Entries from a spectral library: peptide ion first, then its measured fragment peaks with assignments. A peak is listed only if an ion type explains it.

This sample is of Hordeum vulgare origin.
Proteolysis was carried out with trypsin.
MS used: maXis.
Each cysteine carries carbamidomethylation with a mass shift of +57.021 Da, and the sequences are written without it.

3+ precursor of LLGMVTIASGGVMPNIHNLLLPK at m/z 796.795
284.199	35	b3
288.139	7	internal GMV
302.155	8	internal LGM
339.241	28	y3-H2O
357.253	18	y3
387.245	25	a4
389.188	4	internal GMVT
401.224	27	internal LGMV
415.239	31	b4
470.335	4	y4
486.313	27	a5
514.308	100	b5
579.856	18	y10 2+
587.365	4	a6
597.346	18	b6-H2O
615.357	21	b6
645.377	9	y11 2+
686.395	5	y12-NH3 2+
694.910	3	y12 2+
697.466	3	y6
700.449	5	a7
710.431	21	b7-H2O
723.424	6	y13 2+
728.441	18	b7
751.933	21	y14 2+
759.095	2	y22 3+
781.467	5	b8-H2O
799.474	10	b8
830.967	43	y16 2+
834.517	6	y7
868.503	4	b9-H2O
887.512	14	y17 2+
938.035	31	y18 2+
987.570	12	y19 2+
1081.600	11	y21 2+
1158.705	9	y10
1289.747	3	y11
Probability: 0.99

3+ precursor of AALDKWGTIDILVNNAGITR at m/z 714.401
276.170	12	y2
327.202	10	internal LVN
328.161	8	internal VNN
342.203	11	internal IDI
371.196	16	b4
389.250	7	y3
428.258	10	y4-H2O
441.273	4	internal DILV
446.274	44	y4
470.265	6	y9-H2O 2+
479.276	4	y9 2+
482.267	5	b5-NH3
499.284	13	b5
517.311	29	y5
536.278	11	b10 2+
614.316	5	y6-NH3
631.355	50	y6
667.344	4	b6-H2O
685.365	5	b6
728.379	9	y7-NH3
742.393	8	b7
745.400	100	y7
827.440	13	y8-NH3
844.468	62	y8
957.545	12	y9
1071.549	14	b10
1184.633	8	b11
Probability: 0.99